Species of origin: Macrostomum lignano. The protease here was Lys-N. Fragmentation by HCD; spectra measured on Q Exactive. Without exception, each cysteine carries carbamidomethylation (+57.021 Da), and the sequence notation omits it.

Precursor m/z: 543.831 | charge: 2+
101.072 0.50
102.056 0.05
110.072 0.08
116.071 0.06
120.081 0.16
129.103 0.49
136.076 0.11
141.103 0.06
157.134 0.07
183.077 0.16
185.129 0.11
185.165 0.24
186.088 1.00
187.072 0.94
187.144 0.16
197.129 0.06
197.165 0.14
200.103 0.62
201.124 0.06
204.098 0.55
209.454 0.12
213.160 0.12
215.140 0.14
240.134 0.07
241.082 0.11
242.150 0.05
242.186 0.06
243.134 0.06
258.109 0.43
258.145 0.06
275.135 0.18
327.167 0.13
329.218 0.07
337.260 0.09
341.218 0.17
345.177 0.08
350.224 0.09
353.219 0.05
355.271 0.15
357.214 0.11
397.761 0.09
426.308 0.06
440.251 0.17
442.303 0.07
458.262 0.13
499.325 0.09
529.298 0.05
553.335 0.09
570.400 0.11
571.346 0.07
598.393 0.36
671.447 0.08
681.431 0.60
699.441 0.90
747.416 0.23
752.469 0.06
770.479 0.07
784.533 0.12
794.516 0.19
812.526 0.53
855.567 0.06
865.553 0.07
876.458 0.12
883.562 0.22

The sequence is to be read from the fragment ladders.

Precursor: m/z 543.831; charge: 2+; neutral mass: 1085.647 Da.

b ions read from the N-terminal end; the starting point is a proton (1.007):
b2 242.186: +241.179 = a gap that fits K + L/I (order open)
b3 355.271: +113.085 = L/I
b4 442.303: +87.032 = S
b5 499.325: +57.022 = G
b6 598.393: +99.068 = V
b7 699.441: +101.048 = T
b8 812.526: +113.085 = L/I
b9 883.562: +71.036 = A
How far from the last b ion to MH+ minus water? 185.08 = a gap that fits A + N, or G + Q (order open)

Together the steps give [241.179 Da]LSGVTLA[185.08 Da], with each open stretch written as its mass. Each L may be isoleucine.

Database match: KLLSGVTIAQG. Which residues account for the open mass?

241.179 Da is KL, whose residues add up to 241.179.
185.08 Da is QG, whose residues add up to 185.080.
Its calculated mass is 1085.644 Da, and the precursor gives 1085.647.

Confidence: very strong
Ion assignments:
y2-H2O: 186.09
y2-NH3: 187.07
b7: 699.44
internal-AQ: 200.10
b7-H2O: 681.43
y2: 204.10
b8: 812.53
Q immonium: 101.07
y3-NH3: 258.11
b6: 598.39
b9: 883.56
b8-H2O: 794.52
y3: 275.14
b7-H2O++: 341.22
internal-TI-CO: 187.14
b3: 355.27
internal-TI: 215.14
a8: 784.53
internal-IA: 185.13
a6: 570.40
internal-LSGV: 357.21
b5: 499.33
b7++: 350.22
b8-H2O++: 397.76
b3-H2O: 337.26
a7: 671.45
internal-SGVT: 345.18
b9-H2O: 865.55
b4: 442.30
internal-LSG-H2O: 240.13
internal-IA-CO: 157.13
internal-LSG: 258.15
internal-LS: 201.12
a9: 855.57
internal-TI-H2O: 197.13
b2: 242.19